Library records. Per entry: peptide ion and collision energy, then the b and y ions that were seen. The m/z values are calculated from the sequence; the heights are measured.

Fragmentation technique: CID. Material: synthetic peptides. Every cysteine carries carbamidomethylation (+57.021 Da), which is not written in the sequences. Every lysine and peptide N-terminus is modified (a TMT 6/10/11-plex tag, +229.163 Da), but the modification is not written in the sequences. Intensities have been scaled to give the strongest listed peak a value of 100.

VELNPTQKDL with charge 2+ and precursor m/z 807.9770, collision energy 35
329.239 : 7 (b(1)+)
458.281 : 19 (b(2)+)
571.365 : 13 (b(3)+)
604.387 : 7 (y(3)+)
684.916 : 10 (b(8)++)
685.408 : 42 (b(4)+)
732.445 : 4 (y(4)+)
742.430 : 100 (b(9)++)
782.461 : 1 (b(5)+)
833.493 : 3 (y(5)+)
883.509 : 3 (b(6)+)
930.546 : 34 (y(6)+)
1011.567 : 4 (b(7)+)
1044.589 : 16 (y(7)+)
1157.673 : 11 (y(8)+)
1286.715 : 10 (y(9)+)

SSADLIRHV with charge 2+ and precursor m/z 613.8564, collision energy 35
255.145 : 14 (y(2)+)
317.202 : 4 (b(1)+)
376.724 : 1 (y(6)++)
404.234 : 3 (b(2)+)
411.246 : 3 (y(3)+)
412.243 : 2 (y(7)++)
455.759 : 2 (y(8)++)
475.271 : 4 (b(3)+)
486.787 : 49 (b(7)++)
524.330 : 4 (y(4)+)
555.317 : 88 (b(8)++)
590.298 : 100 (b(4)+)
637.414 : 75 (y(5)+)
703.382 : 12 (b(5)+)
752.441 : 4 (y(6)+)
816.466 : 12 (b(6)+)
823.478 : 3 (y(7)+)
910.510 : 6 (y(8)+)
972.568 : 14 (b(7)+)

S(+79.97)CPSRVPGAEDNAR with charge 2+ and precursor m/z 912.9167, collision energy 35
360.199 : 100 (y(3)+)
397.169 : 8 (b(1)+)
415.194 : 2 (y(8)++)
464.728 : 2 (y(9)++)
475.226 : 33 (y(4)+)
542.778 : 5 (y(10)++)
547.257 : 3 (b(7)++)
557.199 : 3 (b(2)+)
575.768 : 1 (b(8)++)
586.294 : 6 (y(11)++)
604.269 : 9 (y(5)+)
611.286 : 3 (b(9)++)
634.821 : 3 (y(12)++)
654.252 : 5 (b(3)+)
675.306 : 11 (y(6)+)
675.807 : 6 (b(10)++)
714.836 : 81 (y(13)++)
732.327 : 14 (y(7)+)
733.321 : 6 (b(11)++)
741.284 : 16 (b(4)+)
790.342 : 7 (b(12)++)
825.861 : 19 (b(13)++)
829.380 : 100 (y(8)+)
897.385 : 11 (b(5)+)
928.448 : 21 (y(9)+)
996.454 : 47 (b(6)+)
1084.549 : 6 (y(10)+)
1093.506 : 3 (b(7)+)
1150.528 : 4 (b(8)+)
1221.565 : 4 (b(9)+)
1268.634 : 17 (y(12)+)
1350.607 : 13 (b(10)+)
1428.665 : 12 (y(13)+)
1465.634 : 51 (b(11)+)
1579.677 : 4 (b(12)+)
1650.714 : 6 (b(13)+)

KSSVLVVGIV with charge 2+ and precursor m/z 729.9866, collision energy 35
487.326 : 14 (b(5)++)
536.860 : 38 (b(6)++)
586.394 : 33 (b(7)++)
587.428 : 15 (b(1)+)
614.905 : 100 (b(8)++)
671.447 : 46 (b(9)++)
860.561 : 1 (b(4)+)
973.645 : 2 (b(5)+)
1072.713 : 5 (b(6)+)
1171.781 : 1 (b(7)+)
1228.803 : 2 (b(8)+)

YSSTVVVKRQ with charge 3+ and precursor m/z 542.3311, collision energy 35
303.178 : 10 (y(2)+)
380.256 : 5 (y(4)++)
393.234 : 20 (b(1)+)
429.790 : 10 (y(5)++)
479.324 : 25 (y(6)++)
480.266 : 10 (b(2)+)
529.848 : 15 (y(7)++)
567.298 : 10 (b(3)+)
573.364 : 20 (y(8)++)
616.880 : 100 (y(9)++)
660.435 : 10 (y(3)+)
661.908 : 80 (b(8)++)
668.345 : 55 (b(4)+)
739.958 : 10 (b(9)++)
759.504 : 10 (y(4)+)
767.414 : 70 (b(5)+)
858.572 : 10 (y(5)+)
866.482 : 35 (b(6)+)
965.551 : 5 (b(7)+)

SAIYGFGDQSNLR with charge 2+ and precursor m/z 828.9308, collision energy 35
288.203 : 1 (y(2)+)
317.202 : 13 (b(1)+)
388.239 : 24 (b(2)+)
402.246 : 2 (y(3)+)
489.278 : 5 (y(4)+)
501.323 : 36 (b(3)+)
578.773 : 1 (y(10)++)
617.337 : 100 (y(5)+)
635.315 : 2 (y(11)++)
664.387 : 29 (b(4)+)
670.833 : 4 (y(12)++)
721.408 : 14 (b(5)+)
732.363 : 7 (y(6)+)
789.385 : 17 (y(7)+)
868.477 : 19 (b(6)+)
925.498 : 4 (b(7)+)
936.453 : 9 (y(8)+)
993.475 : 31 (y(9)+)
1040.525 : 87 (b(8)+)
1156.538 : 43 (y(10)+)
1168.584 : 9 (b(9)+)
1255.616 : 7 (b(10)+)
1269.622 : 17 (y(11)+)
1340.659 : 13 (y(12)+)
1369.659 : 3 (b(11)+)
1482.743 : 10 (b(12)+)

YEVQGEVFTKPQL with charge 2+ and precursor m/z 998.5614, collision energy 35
357.213 : 4 (y(3)+)
393.234 : 6 (b(1)+)
522.276 : 21 (b(2)+)
621.345 : 11 (b(3)+)
624.363 : 1 (y(9)++)
714.471 : 14 (y(4)+)
737.927 : 1 (y(11)++)
749.403 : 19 (b(4)+)
802.448 : 3 (y(12)++)
806.425 : 17 (b(5)+)
815.519 : 9 (y(5)+)
820.458 : 100 (b(10)++)
868.985 : 7 (b(11)++)
933.014 : 17 (b(12)++)
935.467 : 29 (b(6)+)
962.587 : 24 (y(6)+)
1034.536 : 17 (b(7)+)
1061.656 : 12 (y(7)+)
1181.604 : 12 (b(8)+)
1190.698 : 4 (y(8)+)
1247.720 : 18 (y(9)+)
1282.652 : 7 (b(9)+)
1375.778 : 8 (y(10)+)
1474.847 : 7 (y(11)+)
1603.889 : 3 (y(12)+)
1639.910 : 9 (b(10)+)

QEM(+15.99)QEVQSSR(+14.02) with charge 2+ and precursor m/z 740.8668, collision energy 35
276.167 : 8 (y(2)+)
358.229 : 19 (b(1)+)
360.188 : 1 (y(6)++)
363.199 : 7 (y(3)+)
424.217 : 5 (y(7)++)
487.271 : 38 (b(2)+)
491.257 : 11 (y(4)+)
562.256 : 5 (y(9)++)
590.326 : 72 (y(5)+)
634.307 : 21 (b(3)+)
719.368 : 100 (y(6)+)
762.365 : 14 (b(4)+)
847.427 : 22 (y(7)+)
891.408 : 62 (b(5)+)
990.476 : 37 (b(6)+)
994.462 : 21 (y(8)+)
1118.535 : 26 (b(7)+)
1123.505 : 13 (y(9)+)
1205.567 : 17 (b(8)+)
1292.599 : 16 (b(9)+)

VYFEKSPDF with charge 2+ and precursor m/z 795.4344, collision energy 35
329.239 : 6 (b(1)+)
492.302 : 4 (b(2)+)
549.787 : 2 (y(7)++)
563.339 : 9 (b(5)++)
606.855 : 16 (b(6)++)
639.370 : 4 (b(3)+)
655.381 : 1 (b(7)++)
712.895 : 100 (b(8)++)
768.413 : 7 (b(4)+)
822.456 : 6 (y(5)+)
951.498 : 3 (y(6)+)
1098.567 : 6 (y(7)+)
1125.671 : 1 (b(5)+)
1212.703 : 2 (b(6)+)
1261.630 : 11 (y(8)+)

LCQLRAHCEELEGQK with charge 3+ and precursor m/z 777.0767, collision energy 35
343.254 : 20 (b(1)+)
376.276 : 36 (y(1)+)
450.768 : 23 (b(5)++)
486.287 : 5 (b(6)++)
503.285 : 11 (b(2)+)
504.334 : 14 (y(2)+)
531.287 : 2 (y(7)++)
554.816 : 25 (b(7)++)
561.356 : 100 (y(3)+)
611.303 : 7 (y(8)++)
631.344 : 11 (b(3)+)
634.831 : 20 (b(8)++)
679.832 : 11 (y(9)++)
690.398 : 50 (y(4)+)
699.353 : 66 (b(9)++)
715.351 : 9 (y(10)++)
744.428 : 75 (b(4)+)
763.874 : 75 (b(10)++)
793.401 : 5 (y(11)++)
803.482 : 45 (y(5)+)
820.416 : 57 (b(11)++)
849.943 : 18 (y(12)++)
884.937 : 70 (b(12)++)
900.529 : 14 (b(5)+)
913.973 : 34 (y(13)++)
932.525 : 30 (y(6)+)
971.566 : 9 (b(6)+)
977.477 : 50 (b(14)++)
993.988 : 30 (y(14)++)
1061.568 : 11 (y(7)+)
1108.625 : 9 (b(7)+)
1221.598 : 14 (y(8)+)
1358.657 : 7 (y(9)+)
1397.698 : 9 (b(9)+)
1429.694 : 7 (y(10)+)
1526.740 : 2 (b(10)+)
1768.867 : 7 (b(12)+)

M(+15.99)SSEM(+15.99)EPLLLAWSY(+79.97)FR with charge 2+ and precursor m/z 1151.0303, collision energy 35
377.206 : 7 (b(1)+)
464.238 : 4 (b(2)+)
551.270 : 4 (b(3)+)
565.217 : 10 (y(3)+)
624.812 : 2 (y(9)++)
652.249 : 41 (y(4)+)
673.339 : 3 (y(10)++)
680.312 : 17 (b(4)+)
737.860 : 2 (y(11)++)
811.378 : 5 (y(12)++)
827.348 : 10 (b(5)+)
838.328 : 67 (y(5)+)
875.899 : 5 (y(13)++)
909.365 : 97 (y(6)+)
919.415 : 4 (y(14)++)
956.390 : 45 (b(6)+)
962.931 : 5 (y(15)++)
1022.450 : 66 (y(7)+)
1053.443 : 12 (b(7)+)
1135.534 : 34 (y(8)+)
1166.527 : 12 (b(8)+)
1248.618 : 9 (y(9)+)
1279.611 : 31 (b(9)+)
1345.670 : 100 (y(10)+)
1392.695 : 41 (b(10)+)
1463.732 : 32 (b(11)+)
1474.713 : 7 (y(11)+)
1621.748 : 18 (y(12)+)
1649.812 : 12 (b(12)+)
1736.844 : 4 (b(13)+)
1750.791 : 4 (y(13)+)
1837.823 : 5 (y(14)+)
1924.855 : 14 (y(15)+)
1979.873 : 2 (b(14)+)

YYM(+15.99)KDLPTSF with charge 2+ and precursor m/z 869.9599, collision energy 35
354.166 : 1 (y(3)+)
393.234 : 8 (b(1)+)
451.219 : 11 (y(4)+)
556.297 : 100 (b(2)+)
564.303 : 21 (y(5)+)
588.312 : 88 (b(5)++)
644.854 : 43 (b(6)++)
673.847 : 1 (y(9)++)
693.381 : 5 (b(7)++)
703.332 : 4 (b(3)+)
743.904 : 20 (b(8)++)
787.420 : 34 (b(9)++)
1036.588 : 4 (y(7)+)
1060.590 : 1 (b(4)+)
1175.617 : 24 (b(5)+)
1183.623 : 2 (y(8)+)
1288.701 : 21 (b(6)+)
1346.686 : 4 (y(9)+)

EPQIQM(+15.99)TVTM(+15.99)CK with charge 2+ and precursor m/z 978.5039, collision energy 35
359.213 : 46 (b(1)+)
376.276 : 9 (y(1)+)
456.266 : 2 (b(2)+)
536.306 : 17 (y(2)+)
584.324 : 17 (b(3)+)
683.342 : 8 (y(3)+)
686.845 : 2 (y(9)++)
697.408 : 28 (b(4)+)
750.875 : 3 (y(10)++)
784.389 : 27 (y(4)+)
799.401 : 100 (y(11)++)
825.467 : 23 (b(5)+)
883.458 : 11 (y(5)+)
984.506 : 5 (y(6)+)
1073.550 : 6 (b(7)+)
1131.541 : 14 (y(7)+)
1172.618 : 12 (b(8)+)
1259.599 : 16 (y(8)+)
1273.666 : 7 (b(9)+)
1372.684 : 6 (y(9)+)
1420.701 : 1 (b(10)+)
1580.732 : 4 (b(11)+)
1597.795 : 32 (y(11)+)

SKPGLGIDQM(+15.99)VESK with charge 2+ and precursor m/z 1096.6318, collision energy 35
376.276 : 10 (y(1)+)
463.308 : 20 (y(2)+)
674.460 : 70 (b(2)+)
938.534 : 10 (y(13)++)
941.618 : 20 (b(5)+)
966.513 : 50 (y(6)+)
1111.724 : 10 (b(7)+)
1226.751 : 100 (b(8)+)
1518.803 : 60 (y(12)+)
1729.956 : 20 (b(12)+)